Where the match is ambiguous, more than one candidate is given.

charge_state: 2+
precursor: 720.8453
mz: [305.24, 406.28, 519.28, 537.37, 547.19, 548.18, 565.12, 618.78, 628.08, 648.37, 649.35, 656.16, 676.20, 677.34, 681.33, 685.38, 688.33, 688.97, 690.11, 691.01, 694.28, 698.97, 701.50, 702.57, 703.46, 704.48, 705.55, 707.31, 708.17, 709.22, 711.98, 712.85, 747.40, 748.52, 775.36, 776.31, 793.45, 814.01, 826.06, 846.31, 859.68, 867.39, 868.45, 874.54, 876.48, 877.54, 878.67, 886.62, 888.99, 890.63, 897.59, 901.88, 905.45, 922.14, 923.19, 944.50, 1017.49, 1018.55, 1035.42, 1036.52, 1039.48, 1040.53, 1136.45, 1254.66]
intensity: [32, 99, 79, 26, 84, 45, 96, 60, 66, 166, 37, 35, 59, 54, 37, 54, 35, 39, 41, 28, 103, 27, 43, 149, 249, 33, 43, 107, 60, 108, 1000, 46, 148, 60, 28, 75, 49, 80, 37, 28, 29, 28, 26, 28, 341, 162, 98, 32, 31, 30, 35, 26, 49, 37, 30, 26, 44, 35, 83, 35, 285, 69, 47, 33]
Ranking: {"ADNTYEVEITASK": "very high, 99%"}
Chemical formula: C61H97N15O25 | Error: -1.4 ppm | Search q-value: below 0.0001
Labelled peaks: [(305.24, "y3+"), (406.28, "y4+"), (519.28, "y5+"), (547.19, "b5-H2O+"), (565.12, "b5+"), (648.37, "y6+"), (649.35, "y6+ isotope"), (676.20, "b6-H2O+"), (685.38, "y12++"), (694.28, "b6+"), (711.98, "parent-H2O++"), (747.40, "y7+"), (748.52, "y7+ isotope"), (775.36, "b7-H2O+"), (776.31, "b7-NH3+"), (793.45, "b7+"), (876.48, "y8+"), (877.54, "y8+ isotope"), (1017.49, "b9-H2O+"), (1035.42, "b9+"), (1036.52, "b9+ isotope"), (1039.48, "y9+"), (1040.53, "y9+ isotope"), (1136.45, "b10+"), (1254.66, "y11+")]

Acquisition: The study's record names Bathymodiolus thermophilus and Bathymodiolus azoricus. Sample details: material: gill tissue. Cleaved with trypsin. Low-resolution MS/MS; allow 0.5 m/z on fragment masses.